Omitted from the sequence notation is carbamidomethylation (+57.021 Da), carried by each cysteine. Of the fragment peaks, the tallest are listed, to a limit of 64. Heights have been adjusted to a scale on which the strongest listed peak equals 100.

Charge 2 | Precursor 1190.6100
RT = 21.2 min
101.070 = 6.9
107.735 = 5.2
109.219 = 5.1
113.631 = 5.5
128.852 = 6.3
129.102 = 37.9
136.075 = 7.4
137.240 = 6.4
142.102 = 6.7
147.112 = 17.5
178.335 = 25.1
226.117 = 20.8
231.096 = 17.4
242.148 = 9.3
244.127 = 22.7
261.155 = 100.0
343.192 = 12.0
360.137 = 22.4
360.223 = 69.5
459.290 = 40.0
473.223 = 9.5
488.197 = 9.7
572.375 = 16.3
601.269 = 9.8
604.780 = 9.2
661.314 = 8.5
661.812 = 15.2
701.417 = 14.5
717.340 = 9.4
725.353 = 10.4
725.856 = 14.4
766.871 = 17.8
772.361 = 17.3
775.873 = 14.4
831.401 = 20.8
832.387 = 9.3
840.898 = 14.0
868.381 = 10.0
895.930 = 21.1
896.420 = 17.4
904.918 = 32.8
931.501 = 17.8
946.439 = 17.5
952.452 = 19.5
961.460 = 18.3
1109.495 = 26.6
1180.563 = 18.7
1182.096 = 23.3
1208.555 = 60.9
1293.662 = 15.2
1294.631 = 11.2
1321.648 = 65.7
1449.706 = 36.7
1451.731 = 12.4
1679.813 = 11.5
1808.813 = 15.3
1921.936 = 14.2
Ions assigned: 101.070 = imm Q | 129.102 = y1-H2O | 136.075 = imm Y | 147.112 = y1 | 231.096 = TE internal | 242.148 = LQ internal | 244.127 = y2-NH3 | 261.155 = y2 | 343.192 = y3-NH3 | 360.137 = TEE internal | 360.223 = y3 | 459.290 = y4 | 473.223 = TEEL internal | 488.197 = QTEE internal | 572.375 = y5 | 604.780 = b12++ | 701.417 = y6 | 725.353 = b14++ | 725.856 = b14++ iso1 | 766.871 = b15-H2O++ | 772.361 = b8 | 775.873 = b15++ | 831.401 = b16-H2O++ | 895.930 = b17-H2O++ | 896.420 = b17-NH3++ | 904.918 = b17++ | 931.501 = y8 | 946.439 = b10 | 952.452 = b18-H2O++ | 961.460 = b18++ | 1109.495 = b11 | 1180.563 = a12 | 1182.096 = parent-NH3++ | 1208.555 = b12 | 1321.648 = b13 | 1449.706 = b14 | 1679.813 = b16 | 1808.813 = b17 | 1921.936 = b18
Suggested sequence: GRTQGGSQSSYVLQTEELVVNK
How sure: 99%
Next best: none
PTMs: none
Calculated mass: 2379.2030 Da
Mass error: +1.0 ppm
Intensity explained: 83%
Cleavages seen: 13 of 21
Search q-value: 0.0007
Source protein: Semenogelin-2 (SEMG2, Q02383)
Observed mass: 2379.205 Da
Residues the ladder does not order: G1-Q8

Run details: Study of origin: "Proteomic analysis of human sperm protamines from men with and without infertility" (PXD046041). Sample organism: Homo sapiens. Recorded for this sample: material: sperm; extract: acid-extracted protamines, gel bands of protamine 1 and 2. Proteins were proteolysed with trypsin. What were the spectra measured on? Orbitrap Fusion Lumos.